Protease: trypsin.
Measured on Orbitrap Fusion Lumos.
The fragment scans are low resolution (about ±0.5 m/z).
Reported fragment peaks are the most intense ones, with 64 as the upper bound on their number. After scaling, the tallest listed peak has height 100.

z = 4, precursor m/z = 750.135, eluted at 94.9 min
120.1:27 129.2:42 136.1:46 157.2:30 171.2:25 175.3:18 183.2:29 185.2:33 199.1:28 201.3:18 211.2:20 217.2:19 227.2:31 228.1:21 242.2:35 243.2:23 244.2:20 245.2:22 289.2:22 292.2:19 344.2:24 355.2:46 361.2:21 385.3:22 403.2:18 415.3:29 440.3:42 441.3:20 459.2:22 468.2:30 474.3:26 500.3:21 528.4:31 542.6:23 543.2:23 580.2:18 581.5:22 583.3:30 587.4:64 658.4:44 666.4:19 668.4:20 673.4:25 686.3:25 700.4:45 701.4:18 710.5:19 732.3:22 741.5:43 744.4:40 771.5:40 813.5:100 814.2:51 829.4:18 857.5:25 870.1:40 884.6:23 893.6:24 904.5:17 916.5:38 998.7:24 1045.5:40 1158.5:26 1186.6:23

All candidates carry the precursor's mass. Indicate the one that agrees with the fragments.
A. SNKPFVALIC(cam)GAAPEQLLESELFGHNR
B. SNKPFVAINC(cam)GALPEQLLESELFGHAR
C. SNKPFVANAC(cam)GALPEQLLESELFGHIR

B, SNKPFVAINC(cam)GALPEQLLESELFGHAR. The b and y ions that match come to 9 for A, 17 for B and 5 for C.

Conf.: confident
Marked peaks: 175.3 is y1, 440.3 is y4, 587.4 is y5, 700.4 is y6, 829.4 is y7, 415.3 is y7++, 916.5 is y8, 1045.5 is y9, 1158.5 is y10, 813.5 is y14++, 870.1 is y15++, 673.4 is b6, 744.4 is b7, 857.5 is b8, 157.2 is y1-H2O, 120.1 is imm F, 701.4 is y6 iso1